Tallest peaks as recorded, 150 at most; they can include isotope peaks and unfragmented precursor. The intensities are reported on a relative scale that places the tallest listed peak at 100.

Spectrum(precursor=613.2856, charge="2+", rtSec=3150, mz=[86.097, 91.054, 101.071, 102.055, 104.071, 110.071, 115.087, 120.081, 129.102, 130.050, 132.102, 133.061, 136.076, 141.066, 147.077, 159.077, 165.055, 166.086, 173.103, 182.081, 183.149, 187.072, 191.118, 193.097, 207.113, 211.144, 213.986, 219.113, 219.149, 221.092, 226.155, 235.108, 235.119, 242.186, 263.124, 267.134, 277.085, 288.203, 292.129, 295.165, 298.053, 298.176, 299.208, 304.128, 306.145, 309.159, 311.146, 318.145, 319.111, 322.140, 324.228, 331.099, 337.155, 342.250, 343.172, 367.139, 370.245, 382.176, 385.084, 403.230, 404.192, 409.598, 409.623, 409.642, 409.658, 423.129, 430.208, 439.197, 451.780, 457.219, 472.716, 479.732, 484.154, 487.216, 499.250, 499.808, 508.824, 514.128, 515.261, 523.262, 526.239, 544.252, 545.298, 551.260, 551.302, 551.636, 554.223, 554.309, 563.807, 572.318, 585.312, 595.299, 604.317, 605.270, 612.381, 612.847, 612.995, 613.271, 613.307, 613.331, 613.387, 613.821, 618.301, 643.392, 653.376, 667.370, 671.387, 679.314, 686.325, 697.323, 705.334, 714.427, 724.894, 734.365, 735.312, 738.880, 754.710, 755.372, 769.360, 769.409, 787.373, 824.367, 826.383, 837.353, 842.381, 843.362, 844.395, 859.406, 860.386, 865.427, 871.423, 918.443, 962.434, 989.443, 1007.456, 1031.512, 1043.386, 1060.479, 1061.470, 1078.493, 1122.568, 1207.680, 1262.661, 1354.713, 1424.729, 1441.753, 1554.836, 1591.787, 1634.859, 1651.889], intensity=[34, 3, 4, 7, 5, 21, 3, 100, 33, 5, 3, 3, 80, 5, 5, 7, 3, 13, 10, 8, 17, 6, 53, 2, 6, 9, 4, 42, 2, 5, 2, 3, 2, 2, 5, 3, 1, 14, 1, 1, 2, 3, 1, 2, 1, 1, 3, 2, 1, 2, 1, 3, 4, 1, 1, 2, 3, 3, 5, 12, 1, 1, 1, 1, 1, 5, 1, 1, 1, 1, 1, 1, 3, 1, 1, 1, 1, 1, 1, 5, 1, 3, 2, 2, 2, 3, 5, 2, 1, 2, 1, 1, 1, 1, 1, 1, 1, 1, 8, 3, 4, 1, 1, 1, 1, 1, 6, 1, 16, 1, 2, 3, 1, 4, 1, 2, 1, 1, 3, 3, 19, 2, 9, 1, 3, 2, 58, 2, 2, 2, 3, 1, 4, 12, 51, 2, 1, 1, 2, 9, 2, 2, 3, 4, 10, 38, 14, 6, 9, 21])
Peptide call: FAYGTYRSNF (confidence 99%)
PTMs: none; Molecular formula: C58H76N14O16; Mass error: +0.2 ppm; Intensity explained: 51%; Cleavages seen: 8 of 9; Measured neutral mass: 1224.557 Da
Matched peaks:
120.081  imm F
136.076  imm Y
141.066  int. GT-H2O
159.077  int. GT
166.086  y1+
191.118  a2+
193.097  int. YG-CO
207.113  int. AY-CO
219.113  b2+
221.092  int. YG
235.108  int. AY
292.129  int. AYG
304.128  int. YGT-H2O
322.140  int. YGT
382.176  b3+
430.208  b7++
439.197  b4+
523.262  y4+
686.325  y5+
769.360  y6-H2O+
787.373  y6+
826.383  y7-H2O+
842.381  b7-NH3+
844.395  y7+
859.406  b7+
989.443  y8-H2O+
1007.456  y8+
1060.479  b9+
1061.470  y9-NH3+
1078.493  y9+

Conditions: Species in the dataset: Homo sapiens and Human immunodeficiency virus 1. Sample details: strain: CD4.221-C*12:02; material: B lymphoblastoid cells; treatment: HIV-1 NL4-3 PolV472A infection; genotype: virus Pol V472A mutant; time: 3 days post infection; extract: HLA class I peptides (W6/32 immunoprecipitation); fraction: odd fraction pool. The analysis was done without digesting the sample with a protease. Spectra were acquired on Q Exactive HF.